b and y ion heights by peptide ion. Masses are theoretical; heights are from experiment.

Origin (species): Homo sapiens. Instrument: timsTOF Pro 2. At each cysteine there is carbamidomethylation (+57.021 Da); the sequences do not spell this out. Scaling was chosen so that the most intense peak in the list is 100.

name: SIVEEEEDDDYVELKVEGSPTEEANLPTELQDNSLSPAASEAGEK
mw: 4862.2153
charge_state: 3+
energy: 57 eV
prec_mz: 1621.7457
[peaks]
> 147.113  100 y(1)
> 1260.607  16 y(13)
> 1503.692  16 y(15)
> 1599.768  87 y(31)++
> 1943.919  63 y(19)

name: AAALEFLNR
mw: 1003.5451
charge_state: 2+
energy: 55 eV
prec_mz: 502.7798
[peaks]
> 175.119  23 y(1)
> 214.119  16 b(3)
> 289.162  12 y(2)
> 402.246  24 y(3)
> 456.245  10 b(5)
> 549.314  37 y(4)
> 678.357  100 y(5)
> 791.441  7 y(6)
> 862.478  27 y(7)
> 933.515  5 y(8)

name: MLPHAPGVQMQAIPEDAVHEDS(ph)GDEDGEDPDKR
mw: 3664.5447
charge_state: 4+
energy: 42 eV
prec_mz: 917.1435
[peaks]
> 175.119  31 y(1)
> 245.132  8 b(2)
> 303.214  42 y(2)
> 402.215  2 b(8)++
> 418.241  8 y(3)
> 466.245  11 b(9)++
> 479.243  9 b(4)
> 515.294  100 y(4)
> 530.731  8 y(9)++
> 531.765  3 b(10)++
> 550.281  26 b(5)
> 630.321  11 y(5)
> 631.313  6 b(12)++
> 647.333  11 b(6)
> 704.355  19 b(7)
> 759.363  4 y(6)
> 803.423  17 b(8)
> 816.385  21 y(7)
> 890.818  10 y(15)++
> 931.412  8 y(8)
> 931.482  25 b(9)
> 1060.454  12 y(9)
> 1062.522  6 b(10)
> 1146.432  9 y(20)++
> 1175.481  1 y(10)
> 1190.581  9 b(11)
> 1232.503  4 y(11)
> 1261.618  1 b(12)
> 1302.522  6 y(23)++
> 1303.556  8 b(24)++
> 1399.501  5 y(12)
> 1510.117  1 y(27)++
> 1643.570  8 y(14)
> 1780.629  6 y(15)

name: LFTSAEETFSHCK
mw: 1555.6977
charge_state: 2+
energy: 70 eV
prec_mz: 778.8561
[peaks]
> 261.160  35 b(2)
> 307.143  35 y(2)
> 362.207  100 b(3)
> 444.202  53 y(3)
> 531.234  28 y(4)
> 678.303  34 y(5)
> 778.362  18 b(7)
> 779.350  35 y(6)
> 908.393  24 y(7)
> 1037.436  27 y(8)
> 1108.473  32 y(9)
> 1195.505  45 y(10)
> 1296.552  50 y(11)

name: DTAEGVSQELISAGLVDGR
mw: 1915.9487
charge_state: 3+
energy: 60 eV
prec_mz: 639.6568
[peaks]
> 175.119  12 y(1)
> 217.082  16 b(2)
> 232.140  38 y(2)
> 288.119  24 b(3)
> 347.167  50 y(3)
> 417.162  26 b(4)
> 446.236  41 y(4)
> 474.183  10 b(5)
> 559.320  41 y(5)
> 573.251  40 b(6)
> 616.341  71 y(6)
> 660.284  11 b(7)
> 687.378  52 y(7)
> 774.410  100 y(8)
> 788.342  20 b(8)
> 887.495  20 y(9)
> 917.385  21 b(9)
> 1000.579  9 y(10)
> 1129.621  15 y(11)
> 1257.680  12 y(12)
> 1344.712  8 y(13)

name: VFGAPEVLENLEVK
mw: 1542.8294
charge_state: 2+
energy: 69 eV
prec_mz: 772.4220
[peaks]
> 246.181  12 y(2)
> 247.144  49 b(2)
> 304.166  100 b(3)
> 375.203  2 b(4)
> 375.224  9 y(3)
> 488.308  11 y(4)
> 601.298  6 b(6)
> 602.351  14 y(5)
> 700.366  3 b(7)
> 731.393  26 y(6)
> 844.477  36 y(7)
> 943.546  27 y(8)
> 1056.536  7 b(10)
> 1072.589  7 y(9)
> 1169.620  17 b(11)
> 1169.641  80 y(10)
> 1240.678  5 y(11)
> 1297.700  10 y(12)
> 1298.663  9 b(12)
> 1444.768  4 y(13)

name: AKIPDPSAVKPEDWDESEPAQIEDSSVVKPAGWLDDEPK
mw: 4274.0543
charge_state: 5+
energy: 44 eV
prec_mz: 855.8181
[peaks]
> 147.113  100 y(1)
> 157.115  26 b(3)++
> 187.108  22 y(3)++
> 200.139  72 b(2)
> 244.166  59 y(2)
> 313.223  20 b(3)
> 355.198  20 b(7)++
> 373.208  35 y(3)
> 488.235  18 y(4)
> 525.303  9 b(5)
> 564.272  28 y(10)++
> 603.262  18 y(5)
> 628.320  19 y(11)++
> 709.388  8 b(7)
> 716.346  28 y(6)
> 780.425  17 b(8)
> 825.412  13 b(15)++
> 902.425  9 y(7)
> 959.447  24 y(8)
> 1030.484  7 y(9)
> 1127.537  11 y(10)
> 1255.632  18 y(11)
> 1354.700  14 y(12)
> 1521.696  6 y(27)++

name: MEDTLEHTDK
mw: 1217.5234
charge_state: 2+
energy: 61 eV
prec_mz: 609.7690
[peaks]
> 261.090  39 b(2)
> 262.140  34 y(2)
> 363.187  100 y(3)
> 376.117  28 b(3)
> 477.165  26 b(4)
> 500.246  55 y(4)
> 590.249  10 b(5)
> 629.289  62 y(5)
> 719.292  38 b(6)
> 742.373  33 y(6)
> 843.421  41 y(7)
> 958.448  36 y(8)
> 1087.490  26 y(9)

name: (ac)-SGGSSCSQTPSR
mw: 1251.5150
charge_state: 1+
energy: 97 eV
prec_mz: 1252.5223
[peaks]
> 175.119  30 y(1)
> 244.093  100 b(3)
> 331.125  71 b(4)
> 359.204  68 y(3)
> 418.157  26 b(5)
> 460.251  35 y(4)
> 578.188  52 b(6)
> 588.310  46 y(5)
> 665.220  50 b(7)
> 675.342  33 y(6)
> 835.373  37 y(7)
> 894.326  41 b(9)
> 922.405  54 y(8)
> 1123.480  16 y(11)

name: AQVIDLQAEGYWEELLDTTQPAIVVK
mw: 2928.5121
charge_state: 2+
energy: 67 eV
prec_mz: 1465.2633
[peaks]
> 147.113  76 y(1)
> 412.255  76 b(4)
> 527.282  100 b(5)
> 626.424  44 y(6)
> 754.482  72 y(7)
> 768.425  85 b(7)
> 839.462  43 b(8)
> 855.530  71 y(8)
> 956.578  48 y(9)
> 1071.604  16 y(10)
> 1184.688  51 y(11)
> 1297.773  48 y(12)
> 1555.858  72 y(14)

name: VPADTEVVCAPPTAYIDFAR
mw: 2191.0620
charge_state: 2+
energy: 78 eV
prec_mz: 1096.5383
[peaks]
> 175.119  9 y(1)
> 197.128  9 b(2)
> 246.156  15 y(2)
> 268.166  13 b(3)
> 383.193  20 b(4)
> 393.224  70 y(3)
> 484.240  18 b(5)
> 508.251  26 y(4)
> 613.283  72 b(6)
> 621.336  16 y(5)
> 712.351  100 b(7)
> 784.399  15 y(6)
> 811.420  27 b(8)
> 855.436  7 y(7)
> 956.484  9 y(8)
> 971.450  13 b(9)
> 1042.487  16 b(10)
> 1053.536  14 y(9)
> 1139.540  7 b(11)
> 1150.589  70 y(10)
> 1221.626  18 y(11)
> 1236.593  2 b(12)
> 1337.641  4 b(13)
> 1381.657  35 y(12)
> 1408.678  5 b(14)
> 1480.725  17 y(13)
> 1571.741  7 b(15)
> 1579.794  10 y(14)
> 1684.825  17 b(16)
> 1708.836  8 y(15)
> 1809.884  3 y(16)
> 1924.911  1 y(17)
> 1995.948  11 y(18)

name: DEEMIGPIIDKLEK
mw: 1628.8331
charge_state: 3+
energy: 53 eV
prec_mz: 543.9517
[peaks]
> 245.077  100 b(2)
> 389.239  51 y(3)
> 506.806  62 y(9)++
> 517.334  54 y(4)
> 632.361  83 y(5)
> 745.445  78 y(6)
> 858.529  12 y(7)
> 955.582  87 y(8)
> 1012.604  63 y(9)
> 1125.688  59 y(10)